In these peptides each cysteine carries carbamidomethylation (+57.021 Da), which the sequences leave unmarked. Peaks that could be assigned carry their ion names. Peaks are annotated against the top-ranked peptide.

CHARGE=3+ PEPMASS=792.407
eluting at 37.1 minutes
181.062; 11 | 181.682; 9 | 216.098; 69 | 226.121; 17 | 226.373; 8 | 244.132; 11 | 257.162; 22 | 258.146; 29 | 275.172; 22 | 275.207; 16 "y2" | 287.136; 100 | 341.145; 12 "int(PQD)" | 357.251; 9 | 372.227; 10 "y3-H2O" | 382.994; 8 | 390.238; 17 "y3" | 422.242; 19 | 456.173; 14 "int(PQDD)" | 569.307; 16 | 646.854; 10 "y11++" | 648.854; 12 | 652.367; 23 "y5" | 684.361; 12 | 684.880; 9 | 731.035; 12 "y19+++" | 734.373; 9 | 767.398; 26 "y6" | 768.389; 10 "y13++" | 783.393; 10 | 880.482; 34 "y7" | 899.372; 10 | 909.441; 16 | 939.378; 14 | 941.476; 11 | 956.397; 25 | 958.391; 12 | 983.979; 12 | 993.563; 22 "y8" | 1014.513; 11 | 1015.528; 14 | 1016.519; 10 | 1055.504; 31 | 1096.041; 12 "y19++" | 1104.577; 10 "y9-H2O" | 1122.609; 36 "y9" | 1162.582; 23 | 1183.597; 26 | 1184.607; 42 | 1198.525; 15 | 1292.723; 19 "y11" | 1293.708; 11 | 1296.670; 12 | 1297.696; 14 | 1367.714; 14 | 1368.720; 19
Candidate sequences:
- AIPQDDLSNEGIEIIDYVDKK, probability 99%
Formula: C104H167N25O38
Calculated mass: 2374.1904 Da
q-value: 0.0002
Precursor neutral mass: 2374.199 Da
Cleavage: one end was not made by the enzyme

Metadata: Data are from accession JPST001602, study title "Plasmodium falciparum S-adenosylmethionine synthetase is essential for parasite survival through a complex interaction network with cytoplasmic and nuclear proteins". The sample: organism: Plasmodium falciparum; strain: NF54; extract: streptavidin pull-down of biotinylated proteins; method: nanoLC-MS/MS Orbitrap Exploris 480 DDA positive mode. Enzyme: trypsin. The method of fragmentation was HCD.